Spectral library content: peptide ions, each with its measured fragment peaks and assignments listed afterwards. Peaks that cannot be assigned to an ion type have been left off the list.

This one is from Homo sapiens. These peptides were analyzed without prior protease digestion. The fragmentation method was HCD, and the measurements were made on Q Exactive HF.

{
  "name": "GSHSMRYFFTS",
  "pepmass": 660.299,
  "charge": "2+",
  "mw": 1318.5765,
  "mz_values": [106.050, 110.072, 112.087, 120.081, 136.076, 189.087, 207.098, 221.128, 225.099, 249.123, 264.109, 282.120, 369.152, 410.183, 474.711, 483.717, 557.250, 579.264, 588.270, 598.770, 607.774, 651.290, 656.290, 819.355, 938.431, 951.433, 966.427, 1038.472, 1085.505, 1113.499],
  "intensity_values": [11, 100, 6, 84, 40, 11, 31, 6, 9, 11, 13, 18, 6, 10, 6, 24, 15, 11, 11, 6, 8, 6, 5, 6, 5, 13, 16, 32, 11, 11],
  "annotation": ["y1", "imm H", "imm R-NH3", "imm F", "imm Y", "y2-H2O", "y2", "internal FT-CO", "internal SH", "internal FT", "b3-H2O", "b3", "b4", "b7(2+)", "b8-H2O(2+)", "b8(2+)", "b9(2+)", "y9-H2O(2+)", "y9(2+)", "b10-H2O(2+)", "b10(2+)", "precursor-H2O(2+)", "b6", "b7", "a8", "y7", "b8", "y8", "a9", "b9"]
}
ID confidence: high, 99%

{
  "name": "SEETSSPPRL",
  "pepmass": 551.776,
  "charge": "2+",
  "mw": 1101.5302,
  "mz_values": [84.045, 86.097, 102.055, 132.102, 185.092, 189.087, 199.072, 203.103, 213.087, 217.082, 231.097, 241.082, 259.093, 328.115, 346.125, 385.256, 429.162, 447.173, 465.281, 482.309, 569.341, 656.373, 757.421, 868.452, 886.465],
  "intensity_values": [12, 32, 20, 8, 9, 82, 7, 5, 12, 100, 8, 6, 7, 4, 18, 8, 5, 5, 9, 63, 37, 49, 46, 9, 32],
  "annotation": ["imm E-H2O", "imm L/I", "imm E", "y1", "internal SP", "a2", "b2-H2O", "internal ET-CO", "internal ET-H2O", "b2", "internal ET", "internal EE-H2O", "internal EE", "b3-H2O", "b3", "y3", "b4-H2O", "b4", "y4-NH3", "y4", "y5", "y6", "y7", "y8-H2O", "y8"]
}
ID confidence: high, 99%

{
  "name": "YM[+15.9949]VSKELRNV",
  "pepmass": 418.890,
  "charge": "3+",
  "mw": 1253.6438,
  "mz_values": [102.056, 136.076, 247.109, 311.106, 364.533, 379.732, 388.230, 397.556, 423.245, 472.781, 501.316, 514.300, 546.298, 630.356, 845.487],
  "intensity_values": [5, 100, 6, 9, 6, 5, 6, 9, 11, 6, 15, 13, 15, 16, 10],
  "annotation": ["imm E", "imm Y", "b2-CH4SO", "b2", "y9(3+)", "y6(2+)", "y3", "precursor-CH4SO(3+)", "y7(2+)", "y8(2+)", "y4", "y9-CH4SO(2+)", "y9(2+)", "y5", "y7"]
}
ID confidence: high, 99%